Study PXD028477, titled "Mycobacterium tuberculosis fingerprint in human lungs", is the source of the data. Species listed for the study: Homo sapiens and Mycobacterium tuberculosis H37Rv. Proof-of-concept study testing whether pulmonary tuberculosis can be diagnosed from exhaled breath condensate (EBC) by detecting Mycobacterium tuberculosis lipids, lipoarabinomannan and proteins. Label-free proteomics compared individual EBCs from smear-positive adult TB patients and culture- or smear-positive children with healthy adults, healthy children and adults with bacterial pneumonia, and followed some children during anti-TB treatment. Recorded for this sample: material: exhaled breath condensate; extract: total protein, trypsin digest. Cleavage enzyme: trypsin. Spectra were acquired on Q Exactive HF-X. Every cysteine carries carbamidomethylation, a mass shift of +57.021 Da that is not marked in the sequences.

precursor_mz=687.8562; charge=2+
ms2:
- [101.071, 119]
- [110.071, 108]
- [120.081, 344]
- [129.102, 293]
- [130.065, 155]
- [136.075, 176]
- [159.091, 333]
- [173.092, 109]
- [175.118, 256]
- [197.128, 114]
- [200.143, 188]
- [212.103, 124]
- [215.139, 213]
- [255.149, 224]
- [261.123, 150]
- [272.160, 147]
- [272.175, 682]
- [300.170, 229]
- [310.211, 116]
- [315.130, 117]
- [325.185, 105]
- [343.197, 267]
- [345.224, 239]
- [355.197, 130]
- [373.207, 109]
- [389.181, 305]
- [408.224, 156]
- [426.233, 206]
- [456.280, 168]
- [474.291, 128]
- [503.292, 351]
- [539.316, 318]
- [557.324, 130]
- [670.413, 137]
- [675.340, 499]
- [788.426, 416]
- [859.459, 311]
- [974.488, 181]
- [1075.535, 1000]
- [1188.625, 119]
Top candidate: WLTDALGDAAVSR
Match confidence: 99%
Modified residues: none | Calculated monoisotopic mass: 1373.6939 Da | Share of listed intensity explained: 51% | Cleavages seen: 8 of 12 | Source protein: Glucose-6-phosphate isomerase (pgi, P9WN69) | Position in protein: 228-240 | Order taken from the database: G7-D8, A9-S12
Ion assignments: 175.118 [y1], 503.292 [y5], 675.340 [y7], 788.426 [y8], 859.459 [y9], 974.488 [y10], 1075.535 [y11], 1188.625 [y12], 300.170 [b2], 272.175 [a2], 197.128 [int LT-H2O], 215.139 [int LT], 315.130 [int GDAA], 159.091 [Imm-W]